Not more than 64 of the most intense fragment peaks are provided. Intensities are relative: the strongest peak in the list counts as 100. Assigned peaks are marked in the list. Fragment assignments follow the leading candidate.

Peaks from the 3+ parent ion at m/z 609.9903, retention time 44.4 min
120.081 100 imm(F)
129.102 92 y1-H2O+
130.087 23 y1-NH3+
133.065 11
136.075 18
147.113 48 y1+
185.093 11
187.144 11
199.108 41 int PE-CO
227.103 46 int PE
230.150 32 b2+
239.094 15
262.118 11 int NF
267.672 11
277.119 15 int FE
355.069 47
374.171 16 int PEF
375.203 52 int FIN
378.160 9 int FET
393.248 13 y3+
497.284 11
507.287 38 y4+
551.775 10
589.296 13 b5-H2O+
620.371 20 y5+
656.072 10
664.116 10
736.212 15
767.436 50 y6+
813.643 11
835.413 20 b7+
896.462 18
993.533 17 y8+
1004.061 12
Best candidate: TKFETIDPEFINFVK, 99%
Modifications: none
Error: +2.0 ppm
Protein: Cysteine synthase (PF1858, Q8TZW7)
Taxon: Pyrococcus furiosus
Neutral mass: 1826.949 Da
Order not fixed by the main ion series: T1-K2, F3-D7, P8-E9, F13-V14

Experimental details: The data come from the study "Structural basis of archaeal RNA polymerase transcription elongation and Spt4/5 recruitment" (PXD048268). Organism of origin: Pyrococcus furiosus. His-tag pulldown on MagneHis beads from lysed cells, acetone precipitation, SDS-PAGE with 23 gel slices, in-gel trypsin digestion, C18 nanoLC, Q Exactive HF DDA Top30; Mascot-merged results per lane. Sample details: material: His-tag affinity eluate from cell lysate; genotype: His-tagged rpoD (RNA polymerase subunit D); treatment: pulldown bait: His-tagged RNA polymerase; time: 12 hours growth; medium: half-strength SME with yeast extract, peptone, pyruvate; setting: 95 °C, anaerobic. The enzyme used for digestion was trypsin. The mass spectrometer used for acquisition was Q Exactive HF.